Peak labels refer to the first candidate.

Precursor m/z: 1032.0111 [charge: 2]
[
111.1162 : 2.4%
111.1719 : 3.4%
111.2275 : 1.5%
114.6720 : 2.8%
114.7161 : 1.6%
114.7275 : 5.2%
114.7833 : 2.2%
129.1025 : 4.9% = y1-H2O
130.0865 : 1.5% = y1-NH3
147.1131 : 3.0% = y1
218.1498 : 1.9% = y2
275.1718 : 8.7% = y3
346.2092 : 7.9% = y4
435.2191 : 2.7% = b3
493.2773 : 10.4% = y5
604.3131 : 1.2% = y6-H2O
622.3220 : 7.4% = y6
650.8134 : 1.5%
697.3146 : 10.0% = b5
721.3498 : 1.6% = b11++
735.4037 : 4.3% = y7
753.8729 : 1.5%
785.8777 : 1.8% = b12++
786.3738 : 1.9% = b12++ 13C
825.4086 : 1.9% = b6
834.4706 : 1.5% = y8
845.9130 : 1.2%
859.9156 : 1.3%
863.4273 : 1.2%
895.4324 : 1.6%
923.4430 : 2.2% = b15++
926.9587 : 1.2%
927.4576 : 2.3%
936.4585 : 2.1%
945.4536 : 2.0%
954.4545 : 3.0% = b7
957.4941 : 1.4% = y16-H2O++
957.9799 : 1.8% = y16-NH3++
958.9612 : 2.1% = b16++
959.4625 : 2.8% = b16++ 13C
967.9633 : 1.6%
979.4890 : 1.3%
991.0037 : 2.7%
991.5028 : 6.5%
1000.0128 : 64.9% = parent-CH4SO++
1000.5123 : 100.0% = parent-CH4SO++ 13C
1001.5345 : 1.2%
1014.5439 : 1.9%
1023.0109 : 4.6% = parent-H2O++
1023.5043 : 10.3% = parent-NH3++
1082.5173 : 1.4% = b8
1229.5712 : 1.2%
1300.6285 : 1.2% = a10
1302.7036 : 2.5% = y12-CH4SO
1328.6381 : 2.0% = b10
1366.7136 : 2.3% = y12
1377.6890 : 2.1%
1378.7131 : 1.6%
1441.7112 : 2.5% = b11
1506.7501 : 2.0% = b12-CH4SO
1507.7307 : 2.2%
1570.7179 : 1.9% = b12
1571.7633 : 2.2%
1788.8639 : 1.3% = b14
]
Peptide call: MFRFDKEQM(+15.99)VIEFAGAK (confidence 0.99)
Formula: C93H143N23O26S2
Calculated mass: 2062.0016 Da
Error: +2.9 ppm
Explained intensity: 83%
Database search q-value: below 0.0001
From protein: Tetrahydromethanopterin S-methyltransferase subunit H (mtrH, Q6LWY7)
Taxon: Methanococcus maripaludis
Measured neutral mass: 2062.008 Da
Stretches of unproven order: M1-R3, F4-D5

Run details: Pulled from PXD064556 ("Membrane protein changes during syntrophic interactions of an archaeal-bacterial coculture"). The study's record names Nitratidesulfovibrio vulgaris str. Hildenborough and Methanococcus maripaludis S2. The sample: treatment: monoculture; material: whole cells; medium: CCMA medium, anaerobic, 37 °C; time: stationary phase. Protein digestion was performed with trypsin. Tandem mass spectra were obtained on Orbitrap Exploris 480 by means of HCD fragmentation.